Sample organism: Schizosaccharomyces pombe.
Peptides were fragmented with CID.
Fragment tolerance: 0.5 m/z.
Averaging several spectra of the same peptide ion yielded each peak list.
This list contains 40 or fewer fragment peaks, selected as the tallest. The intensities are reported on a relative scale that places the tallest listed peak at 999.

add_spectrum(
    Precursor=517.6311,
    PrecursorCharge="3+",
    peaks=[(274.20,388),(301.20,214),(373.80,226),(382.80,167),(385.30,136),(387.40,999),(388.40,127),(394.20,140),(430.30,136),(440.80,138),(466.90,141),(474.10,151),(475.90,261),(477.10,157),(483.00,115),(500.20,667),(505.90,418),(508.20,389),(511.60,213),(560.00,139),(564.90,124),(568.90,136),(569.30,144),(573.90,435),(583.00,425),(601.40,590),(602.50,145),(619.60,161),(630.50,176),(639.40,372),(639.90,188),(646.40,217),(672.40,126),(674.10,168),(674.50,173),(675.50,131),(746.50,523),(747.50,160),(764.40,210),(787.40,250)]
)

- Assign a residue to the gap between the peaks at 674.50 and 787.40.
  Gap: 112.90 | Match: leucine or isoleucine (L/I) | Residue mass: 113.08

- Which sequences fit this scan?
  LKDETSLYTLLVR
Match confidence: confident

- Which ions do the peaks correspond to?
  274.20,y2
301.20,y5 2+
382.80,y6 2+
385.30,b7-H2O 2+
387.40,y3
388.40,y3 13C
394.20,b7 2+
466.90,b8-H2O 2+
475.90,b8 2+
483.00,y8 2+
500.20,y4
569.30,b5-H2O
573.90,b10-H2O 2+
583.00,b10 2+
601.40,y5
602.50,y5 13C
630.50,b11-H2O 2+
639.40,b11 2+
674.50,b6
764.40,y6
787.40,b7